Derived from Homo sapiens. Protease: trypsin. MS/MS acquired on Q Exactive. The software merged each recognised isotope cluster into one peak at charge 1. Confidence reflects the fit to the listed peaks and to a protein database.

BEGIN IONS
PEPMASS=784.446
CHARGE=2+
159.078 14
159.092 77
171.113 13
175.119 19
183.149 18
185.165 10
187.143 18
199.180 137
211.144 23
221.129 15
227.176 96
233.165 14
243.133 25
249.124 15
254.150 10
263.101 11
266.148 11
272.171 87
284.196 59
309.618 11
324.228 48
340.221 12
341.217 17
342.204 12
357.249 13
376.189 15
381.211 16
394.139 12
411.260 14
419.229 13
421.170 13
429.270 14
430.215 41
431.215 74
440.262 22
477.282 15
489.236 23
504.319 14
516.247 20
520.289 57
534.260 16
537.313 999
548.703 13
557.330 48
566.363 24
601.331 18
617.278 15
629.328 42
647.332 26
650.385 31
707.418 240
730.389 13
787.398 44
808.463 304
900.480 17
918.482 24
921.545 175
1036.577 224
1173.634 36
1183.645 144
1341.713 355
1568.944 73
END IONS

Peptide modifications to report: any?
No, none to report.

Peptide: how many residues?
Residue count: 15.

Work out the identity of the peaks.
y1 at 175.12, y2 at 272.17, y4 at 440.26, y5 at 537.31, y7 at 707.42, y8 at 808.46, y9 at 921.55, y10 at 1036.58, y11 at 1183.65, y13 at 1341.71, b2 at 227.18, b3 at 284.20, b6 at 647.33, b9 at 918.48, y5-NH3 at 520.29, b6-H2O at 629.33, b9-H2O at 900.48, a2 at 199.18, internal GT at 159.08, internal LG at 171.11, internal IP-CO at 183.15, internal IP at 211.14, internal TF-CO at 221.13, internal TF at 249.12, internal FD at 263.10, internal PPA at 266.15, internal FDL at 376.19, internal LGTF at 419.23, internal GTFD at 421.17

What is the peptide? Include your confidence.
LLGTFDLTGIPPAPR - 0.99

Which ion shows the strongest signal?
Peak m/z 537.313 -> y5: the last 5 residues (PPAPR), charge 1+.

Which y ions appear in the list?
y1, y2, y4, y5, y7, y8, y9, y10, y11 and y13.

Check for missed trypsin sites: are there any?
There are none.

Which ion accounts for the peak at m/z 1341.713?
The peak at m/z 1341.713 comes from y13, that is, the last 13 residues (GTFDLTGIPPAPR), charge 1+.